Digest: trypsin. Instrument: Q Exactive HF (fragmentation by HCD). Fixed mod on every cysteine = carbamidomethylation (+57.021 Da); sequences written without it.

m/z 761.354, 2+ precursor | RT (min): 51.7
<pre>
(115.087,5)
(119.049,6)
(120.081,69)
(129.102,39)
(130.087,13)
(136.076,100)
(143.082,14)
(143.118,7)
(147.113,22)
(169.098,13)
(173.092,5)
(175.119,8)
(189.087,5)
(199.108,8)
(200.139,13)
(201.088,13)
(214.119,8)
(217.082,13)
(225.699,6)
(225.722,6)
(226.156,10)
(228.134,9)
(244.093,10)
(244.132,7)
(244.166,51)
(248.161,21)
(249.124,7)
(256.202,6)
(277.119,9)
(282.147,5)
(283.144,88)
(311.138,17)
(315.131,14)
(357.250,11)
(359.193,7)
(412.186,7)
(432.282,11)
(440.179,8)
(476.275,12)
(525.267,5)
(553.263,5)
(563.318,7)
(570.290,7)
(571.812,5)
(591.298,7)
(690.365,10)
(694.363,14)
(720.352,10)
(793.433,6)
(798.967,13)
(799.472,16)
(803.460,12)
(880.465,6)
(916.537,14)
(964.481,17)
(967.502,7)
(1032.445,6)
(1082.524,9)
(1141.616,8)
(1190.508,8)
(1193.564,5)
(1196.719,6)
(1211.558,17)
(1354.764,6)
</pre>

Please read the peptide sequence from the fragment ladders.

Charge 2+ and m/z 761.354 put the neutral mass of the precursor at 1520.693 Da.

y ladder, starting at 19.018 for water plus a proton, read from the C-terminus:
y1 147.113: +128.095 = K
y? 432.282: +285.169 = a gap of unknown composition
y? 563.318: +131.036 = M
y? 694.363: +131.045 = M
y? 793.433: +99.070 = V
y? 880.465: +87.032 = S
y? 967.502: +87.037 = S
y? 1082.524: +115.022 = D
y? 1211.558: +129.034 = E
Delta mass, final y ion to intact peptide (MH+): 310.14 = a gap consistent with F + Y

b ladder, read from the N-terminal end, beginning with a proton (1.007):
b2 311.138: +310.131 = a gap consistent with F + Y
b3 440.179: +129.041 = E

These steps get as far as {310.131}EDSSVMM{285.169}K, leaving the gaps open.

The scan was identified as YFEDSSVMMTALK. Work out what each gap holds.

310.131 Da is YF, whose residues add up to 310.132.
285.169 Da is TAL, whose residues add up to 285.169.
The whole peptide comes to 1520.689 Da, against 1520.693 measured.

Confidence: 99%
Interpreted peaks: 147.113 -> y1, 432.282 -> y4, 563.318 -> y5, 694.363 -> y6, 793.433 -> y7, 880.465 -> y8, 967.502 -> y9, 1082.524 -> y10, 1211.558 -> y11, 311.138 -> b2, 440.179 -> b3, 129.102 -> y1-H2O, 130.087 -> y1-NH3, 1193.564 -> y11-H2O, 283.144 -> a2, 412.186 -> a3, 173.092 -> int. TA, 249.124 -> int. FE-CO, 277.119 -> int. FE, 120.081 -> immonium F, 136.076 -> immonium Y
Likely interfering peptide: TDFDKLIVDVETK, charge 2, m/z 761.91; its peaks: 217.082 -> b2, 248.161 -> y2, 476.275 -> y4, 591.298 -> y5, 690.365 -> y6, 720.352 -> b6, 916.537 -> y8